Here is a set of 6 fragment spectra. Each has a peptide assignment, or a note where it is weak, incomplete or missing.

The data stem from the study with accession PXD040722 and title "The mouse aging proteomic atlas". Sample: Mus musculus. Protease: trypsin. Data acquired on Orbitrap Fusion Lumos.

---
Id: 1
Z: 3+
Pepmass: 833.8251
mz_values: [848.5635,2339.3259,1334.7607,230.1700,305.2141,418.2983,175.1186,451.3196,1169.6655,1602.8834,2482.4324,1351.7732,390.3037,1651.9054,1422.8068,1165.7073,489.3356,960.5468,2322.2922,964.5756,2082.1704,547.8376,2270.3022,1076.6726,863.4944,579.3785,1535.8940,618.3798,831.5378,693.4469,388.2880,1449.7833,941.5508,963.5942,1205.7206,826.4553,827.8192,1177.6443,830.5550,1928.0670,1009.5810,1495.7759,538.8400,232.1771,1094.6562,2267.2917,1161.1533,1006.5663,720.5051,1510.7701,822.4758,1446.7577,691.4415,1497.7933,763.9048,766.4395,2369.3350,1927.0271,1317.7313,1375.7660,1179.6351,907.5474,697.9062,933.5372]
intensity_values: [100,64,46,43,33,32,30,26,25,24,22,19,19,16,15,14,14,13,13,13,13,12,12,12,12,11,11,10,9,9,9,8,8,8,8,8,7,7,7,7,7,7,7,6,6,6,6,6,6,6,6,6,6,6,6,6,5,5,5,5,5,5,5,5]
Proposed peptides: {"[TMTpro]-IAEK[TMTpro]DEEIDQLK[TMTpro]R": "99%"}
Precursor mass error: +0.4 ppm
Share of listed intensity explained: 46%
Order not shown by the fragments: L11-K12
Annotation:
848.56: y4+
1334.76: y8+
305.21: tag ion
418.30: b1+
175.12: y1+
390.30: a1+
1651.91: b9+
1165.71: b5+
489.34: b2+
2082.17: y12+
1076.67: y6+
618.38: b3+
831.54: y4-NH3+
1449.78: y9+
941.55: y10++
963.59: y5+
1205.72: y7+
826.46: b9++
827.82: precursor-H2O+++
830.56: y4-H2O+
538.84: y6++
720.51: y3+
1317.73: y8-NH3+

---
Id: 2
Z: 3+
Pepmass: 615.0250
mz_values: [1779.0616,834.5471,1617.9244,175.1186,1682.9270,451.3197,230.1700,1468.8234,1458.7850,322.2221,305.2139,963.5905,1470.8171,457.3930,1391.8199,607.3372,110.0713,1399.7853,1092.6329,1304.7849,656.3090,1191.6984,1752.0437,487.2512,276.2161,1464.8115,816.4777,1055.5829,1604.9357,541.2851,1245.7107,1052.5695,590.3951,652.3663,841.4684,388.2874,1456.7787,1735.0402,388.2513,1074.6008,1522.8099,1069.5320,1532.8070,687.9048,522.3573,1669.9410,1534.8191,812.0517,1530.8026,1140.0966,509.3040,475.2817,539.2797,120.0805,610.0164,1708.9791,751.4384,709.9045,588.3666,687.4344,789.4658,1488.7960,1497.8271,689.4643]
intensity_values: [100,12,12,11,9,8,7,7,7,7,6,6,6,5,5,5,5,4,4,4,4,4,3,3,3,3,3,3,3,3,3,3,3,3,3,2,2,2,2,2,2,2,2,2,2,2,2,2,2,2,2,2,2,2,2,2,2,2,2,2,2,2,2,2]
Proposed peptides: {"[TMTpro]-M[Oxidation]SLVEEGAVK[TMTpro]R": "99%"}
Precursor mass error: +0.1 ppm
Share of listed intensity explained: 22%
Order not shown by the fragments: G7-K10
Annotation:
834.55: y5+
175.12: y1+
305.21: tag ion
963.59: y6+
1391.82: y10+
1092.63: y7+
1304.78: y9+
1191.70: y8+
816.48: b5-CH4SO+
590.40: y2-NH3+
652.37: b3+
687.90: y10-NH3++
475.28: b2-CH4SO+
539.28: b2+
751.44: b4+
588.37: b3-CH4SO+
687.43: b4-CH4SO+
689.46: y3-NH3+

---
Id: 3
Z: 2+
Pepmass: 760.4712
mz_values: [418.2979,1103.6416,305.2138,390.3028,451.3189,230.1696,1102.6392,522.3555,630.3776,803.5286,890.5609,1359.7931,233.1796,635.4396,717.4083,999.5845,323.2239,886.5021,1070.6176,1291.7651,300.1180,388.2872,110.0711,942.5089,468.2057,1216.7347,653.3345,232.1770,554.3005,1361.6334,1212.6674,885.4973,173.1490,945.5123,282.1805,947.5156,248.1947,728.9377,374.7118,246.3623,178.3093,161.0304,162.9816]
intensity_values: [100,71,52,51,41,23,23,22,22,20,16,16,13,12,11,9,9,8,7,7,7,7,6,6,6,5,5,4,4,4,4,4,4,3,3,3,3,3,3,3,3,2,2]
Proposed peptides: {"[TMTpro]-LPDSPALAK[TMTpro]": "99%"}
Precursor mass error: +0.8 ppm
Share of listed intensity explained: 62%
Order not shown by the fragments: P2-D3, P5-A6
Annotation:
418.30: b1+
305.21: tag ion
390.30: a1+
451.32: y1+
1102.64: y8+
522.36: y2+
630.38: b3+
803.53: y5+
890.56: y6+
635.44: y3+
717.41: b4+
300.12: int PDS
468.21: int PDSPA
885.50: b6+
282.18: int PAL

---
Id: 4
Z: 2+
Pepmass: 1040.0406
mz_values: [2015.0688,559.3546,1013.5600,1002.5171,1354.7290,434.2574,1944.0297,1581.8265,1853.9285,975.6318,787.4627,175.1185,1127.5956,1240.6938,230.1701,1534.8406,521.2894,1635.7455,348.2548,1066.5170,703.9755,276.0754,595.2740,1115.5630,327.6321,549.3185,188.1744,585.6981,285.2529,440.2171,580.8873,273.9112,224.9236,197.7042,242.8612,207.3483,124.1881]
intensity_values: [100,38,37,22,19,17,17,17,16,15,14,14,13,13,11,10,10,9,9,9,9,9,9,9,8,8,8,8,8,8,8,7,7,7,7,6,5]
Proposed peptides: {"[TMTpro]-ESGM[Oxidation]NLNPEVEGTLIR": "99%"}
Precursor mass error: +1.3 ppm
Share of listed intensity explained: 41%
Order not shown by the fragments: G3-M4, P8-E9, V10-E11, G12-I15
Annotation:
559.35: y5+
1013.56: y9+
1002.52: b7-CH4SO+
1354.73: y12+
434.26: b1+
1581.83: y15-CH4SO+
787.46: y7+
175.12: y1+
1127.60: y10+
1240.69: y11+
521.29: b2+
1066.52: b7+

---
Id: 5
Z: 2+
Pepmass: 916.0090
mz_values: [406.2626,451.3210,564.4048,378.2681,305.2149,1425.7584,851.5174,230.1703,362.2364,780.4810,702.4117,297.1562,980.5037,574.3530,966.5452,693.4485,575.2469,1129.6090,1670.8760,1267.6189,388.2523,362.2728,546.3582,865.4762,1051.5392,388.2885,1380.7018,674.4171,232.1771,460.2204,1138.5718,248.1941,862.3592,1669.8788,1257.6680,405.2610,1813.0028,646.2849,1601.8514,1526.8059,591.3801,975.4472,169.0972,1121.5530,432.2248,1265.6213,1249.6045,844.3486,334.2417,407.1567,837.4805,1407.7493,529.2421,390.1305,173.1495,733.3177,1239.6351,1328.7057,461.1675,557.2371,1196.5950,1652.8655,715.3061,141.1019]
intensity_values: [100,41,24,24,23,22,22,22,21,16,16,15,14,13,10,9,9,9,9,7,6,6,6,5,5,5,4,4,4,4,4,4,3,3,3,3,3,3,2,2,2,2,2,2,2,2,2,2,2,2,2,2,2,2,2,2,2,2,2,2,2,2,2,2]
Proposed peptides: {"[TMTpro]-TPAQYDASELK[TMTpro]": "99%"}
Precursor mass error: +0.8 ppm
Share of listed intensity explained: 78%
Order not shown by the fragments: none
Annotation:
406.26: b1+
451.32: y1+
564.40: y2+
378.27: a1+
305.21: tag ion
1425.76: y10+
851.52: y5+
780.48: y4+
702.41: b4+
297.16: int PAQ
980.50: b6+
574.35: b3+
966.55: y6+
693.45: y3+
575.25: int PAQYD
1129.61: y7+
1267.62: b9+
546.36: a3+
865.48: b5+
1051.54: b7+
1380.70: b10+
674.42: a4+
460.22: int PAQY
1138.57: b8+
1257.67: y8+
646.28: int PAQYDA
169.10: int PA
1121.55: b8-NH3+
1249.60: b9-H2O+
407.16: int QYD
837.48: a5+
1407.75: y10-H2O+
1328.71: y9+
141.10: int PA-CO

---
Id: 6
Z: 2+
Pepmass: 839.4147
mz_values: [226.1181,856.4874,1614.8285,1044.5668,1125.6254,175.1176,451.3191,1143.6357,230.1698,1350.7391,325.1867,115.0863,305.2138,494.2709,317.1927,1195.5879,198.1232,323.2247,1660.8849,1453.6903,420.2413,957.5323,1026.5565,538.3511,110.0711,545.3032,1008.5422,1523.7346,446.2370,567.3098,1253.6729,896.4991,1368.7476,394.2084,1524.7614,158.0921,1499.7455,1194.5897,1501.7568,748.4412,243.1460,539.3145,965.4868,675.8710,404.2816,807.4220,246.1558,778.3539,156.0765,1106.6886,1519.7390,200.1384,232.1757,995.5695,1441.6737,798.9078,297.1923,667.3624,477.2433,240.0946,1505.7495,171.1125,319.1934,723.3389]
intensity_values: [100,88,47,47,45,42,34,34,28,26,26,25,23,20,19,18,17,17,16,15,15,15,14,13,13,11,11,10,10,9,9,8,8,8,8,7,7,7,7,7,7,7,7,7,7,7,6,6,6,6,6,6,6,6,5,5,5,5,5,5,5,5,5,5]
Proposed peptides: {"[TMTpro]-DFM[Oxidation]IQGGDFTAR": "80%"}
Annotation:
175.12: y1+
305.21: tag ion
494.27: y4+
420.24: b1+
567.31: b2+
158.09: y1-NH3+
1194.59: y11-CH4SO+
539.31: a2+
246.16: y2+
477.24: y4-NH3+
723.34: y7+